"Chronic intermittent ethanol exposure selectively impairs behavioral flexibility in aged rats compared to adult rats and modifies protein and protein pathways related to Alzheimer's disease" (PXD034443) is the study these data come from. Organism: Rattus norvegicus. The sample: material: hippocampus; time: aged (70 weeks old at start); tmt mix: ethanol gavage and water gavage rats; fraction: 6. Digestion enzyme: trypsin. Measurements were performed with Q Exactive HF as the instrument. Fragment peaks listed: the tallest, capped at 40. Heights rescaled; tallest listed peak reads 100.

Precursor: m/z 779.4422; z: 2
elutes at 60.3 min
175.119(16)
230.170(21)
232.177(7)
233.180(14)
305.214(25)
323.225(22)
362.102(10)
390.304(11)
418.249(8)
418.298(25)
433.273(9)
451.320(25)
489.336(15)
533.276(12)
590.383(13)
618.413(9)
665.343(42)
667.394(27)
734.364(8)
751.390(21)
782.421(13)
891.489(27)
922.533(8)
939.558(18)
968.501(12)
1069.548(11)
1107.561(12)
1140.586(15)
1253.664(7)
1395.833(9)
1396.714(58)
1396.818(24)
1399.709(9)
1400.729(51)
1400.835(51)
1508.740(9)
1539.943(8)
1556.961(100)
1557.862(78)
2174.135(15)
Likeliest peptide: [+304.2071]-LATWDSEK[+304.2071]
Estimated probability: 99%
Molecular formula: C58[13C]14H114N12[15N]4O21 | Theoretical neutral mass: 1556.8696 Da | Matched intensity: 26% | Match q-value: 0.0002 | Protein match: Glutamate receptor ionotropic, delta-1 (Grid1, Q62640) | Residues: 412-419 | Measured neutral mass: 1556.870 Da
Ions assigned: cleaved tag (305.214); a1 (390.304); b1 (418.298); y1 (451.320); b2 (489.336); b3 (590.383); y3 (667.394); y4 (782.421); b5 (891.489); y5 (968.501); y6 (1069.548); b7 (1107.561); y7 (1140.586)